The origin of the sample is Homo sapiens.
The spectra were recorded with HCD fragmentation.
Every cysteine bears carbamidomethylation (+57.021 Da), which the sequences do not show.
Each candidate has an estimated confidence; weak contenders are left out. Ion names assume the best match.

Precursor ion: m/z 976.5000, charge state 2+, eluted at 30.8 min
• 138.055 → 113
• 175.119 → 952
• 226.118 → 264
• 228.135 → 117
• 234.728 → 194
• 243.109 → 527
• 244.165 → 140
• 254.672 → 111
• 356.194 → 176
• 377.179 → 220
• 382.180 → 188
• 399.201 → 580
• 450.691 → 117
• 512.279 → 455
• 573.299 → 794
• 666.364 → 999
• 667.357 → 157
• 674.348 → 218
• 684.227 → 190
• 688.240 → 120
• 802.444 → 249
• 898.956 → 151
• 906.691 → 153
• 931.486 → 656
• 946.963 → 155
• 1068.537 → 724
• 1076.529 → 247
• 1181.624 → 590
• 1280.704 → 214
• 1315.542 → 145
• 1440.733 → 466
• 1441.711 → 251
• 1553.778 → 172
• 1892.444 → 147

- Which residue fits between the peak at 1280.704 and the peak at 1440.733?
  Gap: 160.029 | Match: cysteine (C) with carbamidomethylation | Residue mass: 160.031

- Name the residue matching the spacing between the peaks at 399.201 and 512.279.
  The separation is 113.078, consistent with leucine or isoleucine (L/I) at residue mass 113.084.

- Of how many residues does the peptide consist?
  16 residues.

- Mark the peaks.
  175.119 = y1, 377.179 = y3, 573.299 = y5, 674.348 = y6, 802.444 = y7, 931.486 = y8, 1068.537 = y9, 1181.624 = y10, 1280.704 = y11, 1440.733 = y12, 399.201 = b3, 512.279 = b4, 243.109 = int NQ, 356.194 = int NQL

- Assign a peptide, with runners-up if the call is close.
  1. [Carbamyl]-LNQLCVLHEKTPVSDR (0.90)

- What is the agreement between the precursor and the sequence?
  We calculate m/z 976.5045, so the error is -4.7 ppm.